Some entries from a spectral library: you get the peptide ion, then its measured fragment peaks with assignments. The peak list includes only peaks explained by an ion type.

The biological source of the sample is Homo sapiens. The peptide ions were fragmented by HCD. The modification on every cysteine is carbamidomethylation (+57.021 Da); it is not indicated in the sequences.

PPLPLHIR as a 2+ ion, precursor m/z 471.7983
110.072 (25) "imm H",
167.118 (33) "a2",
175.119 (95) "y1",
183.150 (304) "internal-PL-CO",
195.113 (77) "b2",
211.145 (172) "internal-PL",
251.151 (17) "internal-LH",
288.204 (24) "y2",
308.197 (113) "b3",
318.204 (264) "y5 2+",
348.204 (37) "internal-PLH",
374.746 (56) "y6 2+",
408.237 (22) "y3-NH3",
423.272 (116) "y7 2+",
425.263 (75) "y3",
461.288 (19) "internal-LPLH",
463.287 (23) "prec-NH3 2+",
538.348 (52) "y4",
558.342 (14) "internal-PLPLH",
618.376 (58) "y5-NH3",
635.400 (999) "y5",
655.396 (25) "b6",
671.428 (19) "internal-PLPLHI",
731.459 (13) "y6-NH3",
748.484 (199) "y6",
828.509 (32) "y7-NH3",
845.536 (620) "y7"
Confidence: 99%

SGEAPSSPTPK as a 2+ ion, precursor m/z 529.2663
117.067 (75) "a2",
129.104 (40) "y1-H2O",
145.062 (272) "b2",
147.114 (13) "y1",
157.099 (13) "internal-PS-CO",
169.098 (11) "internal-AP",
173.094 (15) "internal-EA-CO",
183.078 (28) "internal-EA-H2O",
185.093 (17) "internal-PS",
187.073 (87) "internal-GE",
201.089 (342) "internal-EA",
226.157 (54) "y2-H2O",
244.168 (158) "y2",
246.111 (54) "a3",
254.116 (35) "internal-PSS-H2O",
256.093 (57) "b3-H2O",
258.111 (76) "internal-GEA",
272.126 (26) "internal-PSS",
274.106 (351) "b3",
327.132 (63) "b4-H2O",
345.144 (79) "b4",
357.198 (41) "y7 2+",
424.259 (61) "y4-H2O",
442.268 (73) "y4",
470.231 (60) "internal-PSSPT",
511.295 (44) "y5-H2O",
616.336 (113) "y6",
695.372 (74) "y7-H2O",
713.389 (999) "y7",
784.427 (213) "y8"
Confidence: 99%